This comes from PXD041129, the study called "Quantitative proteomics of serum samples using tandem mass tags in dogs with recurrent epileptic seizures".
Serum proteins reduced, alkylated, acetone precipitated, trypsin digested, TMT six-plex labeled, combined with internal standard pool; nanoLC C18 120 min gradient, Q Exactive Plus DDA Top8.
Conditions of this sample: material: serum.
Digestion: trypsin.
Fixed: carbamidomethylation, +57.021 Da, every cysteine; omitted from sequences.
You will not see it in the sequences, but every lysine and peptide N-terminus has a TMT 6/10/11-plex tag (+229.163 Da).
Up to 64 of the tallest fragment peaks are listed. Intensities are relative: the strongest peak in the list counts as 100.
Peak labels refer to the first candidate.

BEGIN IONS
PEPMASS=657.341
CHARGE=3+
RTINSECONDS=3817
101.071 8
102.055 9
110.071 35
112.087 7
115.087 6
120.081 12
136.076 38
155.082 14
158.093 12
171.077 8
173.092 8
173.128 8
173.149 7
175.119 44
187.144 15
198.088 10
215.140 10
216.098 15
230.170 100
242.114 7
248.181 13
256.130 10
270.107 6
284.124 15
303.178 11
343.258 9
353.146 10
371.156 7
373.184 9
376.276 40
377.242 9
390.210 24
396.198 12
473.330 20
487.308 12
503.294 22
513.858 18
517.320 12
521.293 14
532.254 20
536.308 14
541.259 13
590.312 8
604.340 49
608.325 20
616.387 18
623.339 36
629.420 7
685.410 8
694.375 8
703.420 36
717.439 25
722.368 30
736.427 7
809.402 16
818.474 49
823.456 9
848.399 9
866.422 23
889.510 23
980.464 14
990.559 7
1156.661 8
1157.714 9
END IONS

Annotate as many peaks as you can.
y1 175.119; y3 303.178; y4 390.210; y5 503.294; y6 604.340; y8 818.474; y9 889.510; y10 990.559; b1 377.242; b3 521.293; b4 608.325; b5 722.368; b6 809.402; b7 866.422; b8 980.464; y1-17 158.093; y4-17 373.184; b4-18 590.312; a5 694.375; internal SGA-18 198.088; internal SGA 216.098; immonium R-17 112.087; immonium F 120.081; intact tag 230.170

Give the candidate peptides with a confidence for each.
FSGSNSGNTATLTISGAR
Match probability: 0.99